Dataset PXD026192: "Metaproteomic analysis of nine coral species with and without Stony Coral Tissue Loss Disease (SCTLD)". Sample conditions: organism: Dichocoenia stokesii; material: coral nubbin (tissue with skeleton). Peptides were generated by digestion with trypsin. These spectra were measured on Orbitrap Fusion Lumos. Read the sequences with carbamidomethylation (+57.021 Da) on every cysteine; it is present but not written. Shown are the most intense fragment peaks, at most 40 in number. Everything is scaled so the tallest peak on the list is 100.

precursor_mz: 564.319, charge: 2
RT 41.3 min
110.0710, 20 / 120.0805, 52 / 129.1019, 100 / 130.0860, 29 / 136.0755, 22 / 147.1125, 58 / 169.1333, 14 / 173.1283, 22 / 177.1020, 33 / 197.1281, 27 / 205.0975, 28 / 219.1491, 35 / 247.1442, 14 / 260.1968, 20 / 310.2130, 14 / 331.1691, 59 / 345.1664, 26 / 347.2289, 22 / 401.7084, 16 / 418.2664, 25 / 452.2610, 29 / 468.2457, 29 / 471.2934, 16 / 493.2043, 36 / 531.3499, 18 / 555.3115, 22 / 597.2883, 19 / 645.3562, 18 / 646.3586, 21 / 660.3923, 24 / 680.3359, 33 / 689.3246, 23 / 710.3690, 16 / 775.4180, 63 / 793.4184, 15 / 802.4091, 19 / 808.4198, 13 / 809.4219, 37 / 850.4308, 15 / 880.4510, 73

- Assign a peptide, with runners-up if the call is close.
  [Gln->pyro-Glu]-QLKDEIASLK
Estimated confidence: secure

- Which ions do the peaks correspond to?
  {"129.1019": "y1-H2O", "130.0860": "y1-NH3", "147.1125": "y1", "197.1281": "a2", "260.1968": "y2", "347.2289": "y3", "418.2664": "y4", "452.2610": "y8(2+)", "468.2457": "b4", "531.3499": "y5", "555.3115": "precursor-H2O(2+)", "597.2883": "b5", "660.3923": "y6", "710.3690": "b6", "775.4180": "y7", "850.4308": "b8-H2O"}